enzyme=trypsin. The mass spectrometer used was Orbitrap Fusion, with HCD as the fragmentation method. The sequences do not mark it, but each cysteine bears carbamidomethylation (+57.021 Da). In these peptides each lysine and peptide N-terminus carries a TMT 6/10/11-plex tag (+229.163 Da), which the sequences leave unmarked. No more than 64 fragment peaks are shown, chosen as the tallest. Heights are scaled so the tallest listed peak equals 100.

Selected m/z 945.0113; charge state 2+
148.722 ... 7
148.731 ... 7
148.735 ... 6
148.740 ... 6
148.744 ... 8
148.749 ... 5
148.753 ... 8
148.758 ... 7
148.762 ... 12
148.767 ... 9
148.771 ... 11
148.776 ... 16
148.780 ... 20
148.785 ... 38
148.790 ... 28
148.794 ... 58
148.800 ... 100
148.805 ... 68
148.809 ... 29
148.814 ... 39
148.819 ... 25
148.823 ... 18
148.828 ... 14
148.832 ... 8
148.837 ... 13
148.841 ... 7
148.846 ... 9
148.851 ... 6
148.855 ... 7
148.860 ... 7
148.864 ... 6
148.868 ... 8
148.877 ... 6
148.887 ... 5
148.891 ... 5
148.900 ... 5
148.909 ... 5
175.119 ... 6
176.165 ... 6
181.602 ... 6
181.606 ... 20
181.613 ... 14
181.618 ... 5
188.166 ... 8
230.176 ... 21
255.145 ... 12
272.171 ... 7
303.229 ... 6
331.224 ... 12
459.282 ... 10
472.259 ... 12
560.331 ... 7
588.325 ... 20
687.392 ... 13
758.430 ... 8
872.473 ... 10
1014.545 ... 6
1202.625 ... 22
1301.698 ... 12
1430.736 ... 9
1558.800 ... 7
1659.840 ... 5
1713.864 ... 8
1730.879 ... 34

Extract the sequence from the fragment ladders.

With a charge of 2+, the precursor at m/z 945.0113 amounts to 1888.008 Da as a neutral molecule.

y fragments, read from the C-terminus, starting with one water and one proton (19.018):
y1 175.119: +156.101 = R
y2 272.171: +97.052 = P
y? 1202.625: +930.454 = a stretch of undetermined residues
y? 1301.698: +99.073 = V
y? 1430.736: +129.038 = E
y? 1558.800: +128.064 = Q
Final y -> MH+: 330.22 = T with the terminal +229.16

The b ladder begins at 1.007 (a proton) and is read from the N-terminus:
b1 331.224: +330.217 = T with the terminal +229.16
b2 459.282: +128.058 = Q
b3 588.325: +129.043 = E
b4 687.392: +99.067 = V
b5 758.430: +71.038 = A
b6 872.473: +114.043 = N
b8 1014.545: +142.072 = a mass that would fit A + A

b 1014.545 plus y 272.171 differs from the neutral mass plus two protons by 603.31 = a stretch of undetermined residues

Combined: TQEVAN<gap 142.072><gap 603.31>PR. These steps give only the mass of each gap.

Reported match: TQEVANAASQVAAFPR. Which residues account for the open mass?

- AA: calculated 142.074, observed 142.072
- SQVAAF: calculated 603.302, observed 603.31
Total: 1888.001 Da calculated, 1888.008 Da from the precursor.

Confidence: 0.99
Ion assignments: 175.119 y1 | 272.171 y2 | 1202.625 y12 | 1301.698 y13 | 1430.736 y14 | 1558.800 y15 | 331.224 b1 | 459.282 b2 | 588.325 b3 | 687.392 b4 | 758.430 b5 | 872.473 b6 | 1014.545 b8 | 255.145 y2-NH3 | 303.229 a1 | 560.331 a3